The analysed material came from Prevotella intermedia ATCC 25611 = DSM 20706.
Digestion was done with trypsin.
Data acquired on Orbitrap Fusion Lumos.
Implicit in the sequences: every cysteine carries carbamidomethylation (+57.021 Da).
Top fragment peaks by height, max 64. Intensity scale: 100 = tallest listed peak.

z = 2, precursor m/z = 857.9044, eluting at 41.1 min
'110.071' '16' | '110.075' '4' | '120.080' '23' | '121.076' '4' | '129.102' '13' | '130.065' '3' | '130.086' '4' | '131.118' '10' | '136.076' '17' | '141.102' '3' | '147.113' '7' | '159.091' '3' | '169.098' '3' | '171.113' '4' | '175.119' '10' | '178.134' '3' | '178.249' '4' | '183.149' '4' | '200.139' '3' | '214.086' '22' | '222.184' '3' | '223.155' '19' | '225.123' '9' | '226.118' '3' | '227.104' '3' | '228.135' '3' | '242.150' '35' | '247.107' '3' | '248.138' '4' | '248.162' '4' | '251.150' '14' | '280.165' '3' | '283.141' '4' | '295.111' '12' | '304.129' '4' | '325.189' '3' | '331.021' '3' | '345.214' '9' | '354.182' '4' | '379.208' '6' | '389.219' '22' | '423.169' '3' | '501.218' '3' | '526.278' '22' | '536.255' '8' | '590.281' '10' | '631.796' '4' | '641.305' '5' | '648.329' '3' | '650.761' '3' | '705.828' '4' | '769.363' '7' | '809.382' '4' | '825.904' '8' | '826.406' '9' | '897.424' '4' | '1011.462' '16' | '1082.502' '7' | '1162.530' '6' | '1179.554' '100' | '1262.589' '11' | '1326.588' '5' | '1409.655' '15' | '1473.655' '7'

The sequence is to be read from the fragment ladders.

The precursor sits at m/z 857.9044 with charge 2+, so the neutral mass is 1713.794 Da.

Take water plus a proton (19.018) as the start and read the y series from the C-terminus:
y1 175.119: +156.101 = R
y3 379.208: +204.089 = a mass that would fit F + G
y4 526.278: +147.070 = F
y5 641.305: +115.027 = D
y6 769.363: +128.058 = Q
y7 897.424: +128.061 = Q
y8 1011.462: +114.038 = N
y9 1082.502: +71.040 = A
y10 1179.554: +97.052 = P
y11 1326.588: +147.034 = M(+15.99)
y12 1473.655: +147.067 = F
Gap from the last y ion to MH+: 241.15 = a mass that would fit L/I + Q

b ladder (N-terminus first), start = proton (1.007):
b2 242.150: +241.143 = a mass that would fit L/I + Q
b3 389.219: +147.069 = F
b4 536.255: +147.036 = M(+15.99)

What the steps support is [gap 241.143]FM[Oxidation]PANQQDF[gap 204.089]R; they leave the rest open.

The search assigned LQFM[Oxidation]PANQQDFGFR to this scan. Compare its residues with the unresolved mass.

Gap 241.143 -> LQ (241.143)
Gap 204.089 -> GF (204.090)
The whole peptide comes to 1713.793 Da, against 1713.794 measured.

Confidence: 99%
Fragment annotation: 175.12 is y1; 379.21 is y3; 526.28 is y4; 641.31 is y5; 769.36 is y6; 897.42 is y7; 1011.46 is y8; 1082.50 is y9; 1179.55 is y10; 590.28 is y10²⁺; 1326.59 is y11; 1473.66 is y12; 242.15 is b2; 389.22 is b3; 536.26 is b4; 1162.53 is y10-NH3; 1262.59 is y11-CH4SO; 1409.66 is y12-CH4SO; 225.12 is b2-NH3; 825.90 is precursor-CH4SO²⁺; 141.10 is PA-CO internal; 169.10 is PA internal; 283.14 is PAN internal; 295.11 is FM[Oxidation] internal; 423.17 is QFM[Oxidation] internal; 120.08 is imm F; 826.41 is precursor-CH4SO²⁺ M+1